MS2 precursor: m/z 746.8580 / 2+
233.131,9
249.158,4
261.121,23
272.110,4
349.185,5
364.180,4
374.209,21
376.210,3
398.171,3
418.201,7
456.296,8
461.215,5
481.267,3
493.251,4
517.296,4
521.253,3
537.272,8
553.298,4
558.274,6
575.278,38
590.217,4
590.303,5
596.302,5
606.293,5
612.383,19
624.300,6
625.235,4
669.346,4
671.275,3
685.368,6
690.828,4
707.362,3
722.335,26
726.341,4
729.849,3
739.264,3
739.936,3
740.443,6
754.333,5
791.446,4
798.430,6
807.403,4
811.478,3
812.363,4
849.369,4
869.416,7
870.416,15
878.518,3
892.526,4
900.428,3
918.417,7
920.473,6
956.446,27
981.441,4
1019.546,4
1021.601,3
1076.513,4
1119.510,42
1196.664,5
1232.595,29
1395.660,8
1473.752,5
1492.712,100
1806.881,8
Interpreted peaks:
349.185 y3+
575.278 y5+
869.416 y7+
956.446 y8+
1119.510 y9+
1232.595 y10+
1395.660 y11+
261.121 b2+
374.209 b3+
537.272 b4+
624.300 b5+
606.293 b5-H2O+
900.428 b7-H2O+
233.131 a2+
1492.712 prec+
398.171 internal YSF
First choice: PYIYSFFPESSR [99%]
Modifications: none
Chemical formula: C72H97N15O20
Calculated mass: 1491.7034 Da
Precursor mass error: -1.3 ppm
Cleavages seen: 7 of 11
Protein: Iron complex outermembrane recepter protein (SAMN05444388_101451, A0A1M5GK54)
Residues: 793-804
Observed mass: 1491.701 Da
Cleavage: one end was not made by the enzyme
Order taken from the database: P8-E9, S10-R12

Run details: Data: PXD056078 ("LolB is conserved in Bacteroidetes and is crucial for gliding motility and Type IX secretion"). Source organism: Flavobacterium johnsoniae. Digestion protease: trypsin. Mass spectrometer used: timsTOF Pro.